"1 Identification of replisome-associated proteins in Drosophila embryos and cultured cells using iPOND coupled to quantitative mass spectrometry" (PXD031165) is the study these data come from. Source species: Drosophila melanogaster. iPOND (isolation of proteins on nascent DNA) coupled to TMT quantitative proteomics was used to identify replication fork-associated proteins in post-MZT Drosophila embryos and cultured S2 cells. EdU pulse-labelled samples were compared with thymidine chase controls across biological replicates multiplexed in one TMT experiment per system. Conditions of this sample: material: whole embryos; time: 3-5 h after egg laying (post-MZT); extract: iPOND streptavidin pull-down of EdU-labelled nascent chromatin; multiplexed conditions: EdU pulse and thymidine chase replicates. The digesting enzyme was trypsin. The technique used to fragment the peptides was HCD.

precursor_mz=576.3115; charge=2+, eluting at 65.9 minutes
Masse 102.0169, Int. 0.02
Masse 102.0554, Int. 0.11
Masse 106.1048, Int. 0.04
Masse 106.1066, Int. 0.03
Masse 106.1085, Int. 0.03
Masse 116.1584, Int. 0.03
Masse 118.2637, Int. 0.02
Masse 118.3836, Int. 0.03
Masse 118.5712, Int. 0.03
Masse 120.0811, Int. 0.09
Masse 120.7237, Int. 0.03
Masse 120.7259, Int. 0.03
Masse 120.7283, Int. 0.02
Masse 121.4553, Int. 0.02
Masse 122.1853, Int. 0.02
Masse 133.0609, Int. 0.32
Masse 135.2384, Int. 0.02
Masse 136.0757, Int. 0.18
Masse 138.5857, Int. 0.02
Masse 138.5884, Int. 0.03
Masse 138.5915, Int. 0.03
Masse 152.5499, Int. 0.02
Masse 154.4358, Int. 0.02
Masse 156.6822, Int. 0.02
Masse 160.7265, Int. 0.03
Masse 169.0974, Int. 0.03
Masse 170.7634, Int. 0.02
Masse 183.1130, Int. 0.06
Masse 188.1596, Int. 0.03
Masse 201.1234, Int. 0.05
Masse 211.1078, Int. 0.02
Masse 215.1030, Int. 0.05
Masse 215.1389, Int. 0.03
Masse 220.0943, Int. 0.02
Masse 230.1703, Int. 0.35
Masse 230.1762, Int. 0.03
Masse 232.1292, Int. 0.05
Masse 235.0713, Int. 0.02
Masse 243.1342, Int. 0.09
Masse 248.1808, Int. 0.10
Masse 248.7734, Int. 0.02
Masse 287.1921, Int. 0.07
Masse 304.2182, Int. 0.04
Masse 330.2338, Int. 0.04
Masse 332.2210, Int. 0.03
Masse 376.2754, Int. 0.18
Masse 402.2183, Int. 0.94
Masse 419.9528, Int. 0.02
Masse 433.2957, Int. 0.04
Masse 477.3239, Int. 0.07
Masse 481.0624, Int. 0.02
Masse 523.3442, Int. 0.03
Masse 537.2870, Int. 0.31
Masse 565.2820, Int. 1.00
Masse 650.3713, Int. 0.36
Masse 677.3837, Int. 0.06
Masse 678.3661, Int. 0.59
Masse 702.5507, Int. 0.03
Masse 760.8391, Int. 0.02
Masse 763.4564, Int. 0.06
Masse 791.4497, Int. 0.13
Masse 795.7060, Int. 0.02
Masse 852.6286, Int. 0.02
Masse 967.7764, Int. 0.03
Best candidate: [+229.1629]-GDYILEVN, 99%
Calculated monoisotopic mass: 1150.6073 Da | Mass error: +1.0 ppm | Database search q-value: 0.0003 | Measured neutral mass: 1150.608 Da | Specificity: one end was not made by the enzyme | Order not fixed by the main ion series: none
Assignments: 565.2820: b3; 402.2183: b2; 678.3661: b4; 650.3713: a4; 230.1703: tag ion; 133.0609: y1; 537.2870: a3; 136.0757: imm Y; 791.4497: b5; 102.0554: imm E; 243.1342: internal LE; 287.1921: b1; 763.4564: a5; 215.1030: y2-NH3; 232.1292: y2; 215.1389: internal LE-CO